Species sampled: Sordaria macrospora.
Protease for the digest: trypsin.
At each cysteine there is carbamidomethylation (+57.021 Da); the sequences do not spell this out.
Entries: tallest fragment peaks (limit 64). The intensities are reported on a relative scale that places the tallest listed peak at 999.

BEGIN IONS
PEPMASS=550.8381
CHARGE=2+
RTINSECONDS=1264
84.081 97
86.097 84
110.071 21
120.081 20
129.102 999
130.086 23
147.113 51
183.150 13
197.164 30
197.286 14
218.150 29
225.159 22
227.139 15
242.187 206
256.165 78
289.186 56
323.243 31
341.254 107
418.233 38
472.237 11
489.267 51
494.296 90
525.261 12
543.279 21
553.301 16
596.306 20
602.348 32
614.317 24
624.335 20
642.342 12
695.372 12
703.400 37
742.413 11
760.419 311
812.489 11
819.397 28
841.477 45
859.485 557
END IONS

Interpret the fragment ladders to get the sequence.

For the precursor at m/z 550.8381 in charge state 2+, the neutral mass is 1099.662 Da.

y ions read from the C-terminal end; the starting point is water plus a proton (19.018):
y1 147.113: +128.095 = K
y2 218.150: +71.037 = A
y3 289.186: +71.036 = A
y4 418.233: +129.047 = E
y5 489.267: +71.034 = A
y6 602.348: +113.081 = L/I
y7 703.400: +101.052 = T
y8 760.419: +57.019 = G
y9 859.485: +99.066 = V
From: last y ion; to: whole peptide (MH+); difference: 241.18 = a gap consistent with K + L/I

From the N-terminus, the b series, with one proton (1.007) as its origin:
b2 242.187: +241.180 = a gap consistent with K + L/I
b3 341.254: +99.067 = V
b(n) 812.489: +471.235 = an open gap
The gap from the last b ion to the whole peptide (MH+, less water) is 270.17, which corresponds to an open gap

Result: <241.180>VGTLAEAAK, incomplete where a mass is shown. Mass does not tell L from I, so L stands for either.

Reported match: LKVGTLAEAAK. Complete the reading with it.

241.180 Da is LK, whose residues add up to 241.179.
Whole peptide: calculated 1099.660 Da, measured 1099.662.

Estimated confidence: confident
Assigned peaks:
imm. K-NH3: 84.081
imm. L/I: 86.097
y1-H2O: 129.102
y1-NH3: 130.086
y1: 147.113
y2: 218.150
b2-NH3: 225.159
b2: 242.187
y3: 289.186
b3-H2O: 323.243
b3: 341.254
y4: 418.233
y5-NH3: 472.237
y5: 489.267
y10++: 494.296
y6: 602.348
y7: 703.400
y8-H2O: 742.413
y8: 760.419
b8: 812.489
y9-H2O: 841.477
y9: 859.485